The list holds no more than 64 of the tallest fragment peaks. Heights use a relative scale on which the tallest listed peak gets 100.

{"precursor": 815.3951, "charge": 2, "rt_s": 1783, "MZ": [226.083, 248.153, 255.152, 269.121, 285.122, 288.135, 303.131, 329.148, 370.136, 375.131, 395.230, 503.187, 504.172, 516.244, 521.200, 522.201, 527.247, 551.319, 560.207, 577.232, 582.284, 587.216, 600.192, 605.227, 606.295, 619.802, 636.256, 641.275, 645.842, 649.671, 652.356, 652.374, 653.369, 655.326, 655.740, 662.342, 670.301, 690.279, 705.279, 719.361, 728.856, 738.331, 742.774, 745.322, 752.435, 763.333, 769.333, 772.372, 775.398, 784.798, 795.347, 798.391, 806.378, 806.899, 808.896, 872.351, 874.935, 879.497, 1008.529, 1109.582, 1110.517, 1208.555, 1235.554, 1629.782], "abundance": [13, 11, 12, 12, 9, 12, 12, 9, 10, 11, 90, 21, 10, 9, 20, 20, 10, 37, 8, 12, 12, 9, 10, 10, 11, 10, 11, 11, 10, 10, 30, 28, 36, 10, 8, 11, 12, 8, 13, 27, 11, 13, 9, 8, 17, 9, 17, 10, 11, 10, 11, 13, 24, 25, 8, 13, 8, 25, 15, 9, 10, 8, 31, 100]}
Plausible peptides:
1. SSQAM(ox)TEQVTGVFTK [very strong]
Elemental formula: C68H112N18O26S | Intensity explained: 47% | Cleavages seen: 7 of 14 | Source protein: Signal recognition particle receptor FtsY (ftsY, A0A0H3CEE0) | Organism: Caulobacter vibrioides | Precursor neutral mass: 1628.776 Da | Residues whose order the peaks leave open: S1-Q3, A4-M5, Q8-V9, G11-V12, F13-K15
Annotation: 285.122 b3-H2O | 303.131 b3 | 395.230 y3 | 503.187 b5-H2O | 504.172 b5-NH3 | 521.200 b5 | 551.319 y5 | 605.227 b6-NH3 | 619.802 y11-H2O(2+) | 652.374 y6 | 655.326 y12-H2O(2+) | 719.361 y13-H2O(2+) | 806.378 precursor-H2O(2+) | 879.497 y8 | 1008.529 y9 | 1109.582 y10 | 1235.554 b12 | 1629.782 precursor

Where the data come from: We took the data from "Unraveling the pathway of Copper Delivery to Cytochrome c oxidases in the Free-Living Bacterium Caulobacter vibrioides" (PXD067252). The sample was taken from Caulobacter vibrioides NA1000. The sample: strain: NA1000; material: whole cells. Proteins were subjected to digestion with trypsin. Acquisition was done on timsTOF Pro.